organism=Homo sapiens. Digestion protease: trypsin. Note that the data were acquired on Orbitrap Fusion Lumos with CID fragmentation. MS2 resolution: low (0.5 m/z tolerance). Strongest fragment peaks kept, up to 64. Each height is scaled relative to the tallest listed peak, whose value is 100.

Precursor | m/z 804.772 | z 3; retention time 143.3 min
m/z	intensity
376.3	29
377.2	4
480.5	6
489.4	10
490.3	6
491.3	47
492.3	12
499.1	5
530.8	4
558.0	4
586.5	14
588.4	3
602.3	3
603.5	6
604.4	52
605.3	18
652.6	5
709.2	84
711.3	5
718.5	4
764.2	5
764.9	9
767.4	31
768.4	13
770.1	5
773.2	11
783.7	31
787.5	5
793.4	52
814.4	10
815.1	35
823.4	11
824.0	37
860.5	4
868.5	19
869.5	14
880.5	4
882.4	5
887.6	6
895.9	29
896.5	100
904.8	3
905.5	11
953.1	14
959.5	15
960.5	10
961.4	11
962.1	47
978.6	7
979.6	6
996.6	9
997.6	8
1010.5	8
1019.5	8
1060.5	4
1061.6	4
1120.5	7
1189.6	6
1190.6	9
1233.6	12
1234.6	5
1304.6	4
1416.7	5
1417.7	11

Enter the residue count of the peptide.
18 residues long.

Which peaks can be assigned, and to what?
376.3 y1, 377.2 y1 isotope, 491.3 y2, 492.3 y2 isotope, 530.8 b9^2, 586.5 b10-H2O^2, 602.3 b4, 604.4 y3, 605.3 y3 isotope, 652.6 b11^2, 709.2 b12^2, 767.4 y4, 768.4 y4 isotope, 773.2 b13^2, 814.4 b14-H2O^2, 823.4 b14^2, 860.5 b7, 868.5 y5, 869.5 y5 isotope, 895.9 b15-H2O^2, 959.5 b8, 960.5 b8 isotope, 961.4 b16^2, 978.6 y6-H2O, 996.6 y6, 1060.5 b9, 1189.6 b10, 1416.7 b12

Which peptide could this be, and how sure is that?
#1 [TMT6plex]-TGLTSGNVTENLQTYIDK[TMT6plex] (very high, 99%)

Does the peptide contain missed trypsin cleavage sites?
No missed cleavages.

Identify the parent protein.
ATPase PAAT (PAAT, Q9H8K7), residues 261 to 278.